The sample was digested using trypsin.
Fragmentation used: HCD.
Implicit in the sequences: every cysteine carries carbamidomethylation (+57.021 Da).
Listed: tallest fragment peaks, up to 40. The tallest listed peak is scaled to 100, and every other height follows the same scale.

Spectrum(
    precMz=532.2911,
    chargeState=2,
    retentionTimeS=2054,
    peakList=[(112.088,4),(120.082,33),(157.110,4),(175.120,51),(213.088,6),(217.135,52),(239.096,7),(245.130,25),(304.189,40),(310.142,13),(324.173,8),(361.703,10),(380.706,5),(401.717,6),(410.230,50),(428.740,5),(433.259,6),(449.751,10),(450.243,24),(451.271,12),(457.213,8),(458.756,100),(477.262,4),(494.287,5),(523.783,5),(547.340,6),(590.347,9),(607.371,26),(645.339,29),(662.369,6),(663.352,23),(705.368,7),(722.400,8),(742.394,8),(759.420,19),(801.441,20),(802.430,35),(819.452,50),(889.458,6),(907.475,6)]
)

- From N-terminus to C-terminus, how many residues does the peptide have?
  Residue count: 8.

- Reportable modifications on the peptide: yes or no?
  No modification to report.

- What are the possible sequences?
  FPPDIYRR
How sure: 0.99

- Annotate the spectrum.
  immonium R-NH3 112.088, immonium F 120.082, y1-H2O 157.110, y1 175.120, internal PD 213.088, a2 217.135, b2 245.130, y4++ 304.189, internal PPD 310.142, b3-H2O 324.173, y5++ 361.703, y6-NH3++ 401.717, y6++ 410.230, internal IYR 433.259, y7-H2O++ 449.751, y7-NH3++ 450.243, b4 457.213, y7++ 458.756, y3-NH3 477.262, y3 494.287, p-NH3++ 523.783, y4-NH3 590.347, y4 607.371, internal PDIYR 645.339, y5-NH3 705.368, y5 722.400, internal PPDIYR 742.394, y6-H2O 801.441, y6-NH3 802.430, y6 819.452, b7 889.458

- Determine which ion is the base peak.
  Assignment for m/z 458.756: y7++, i.e. the last 7 residues (PPDIYRR), charge 2+.

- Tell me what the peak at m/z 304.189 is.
  The annotation at m/z 304.189 is y4++, which stands for the last 4 residues (IYRR), charge 2+.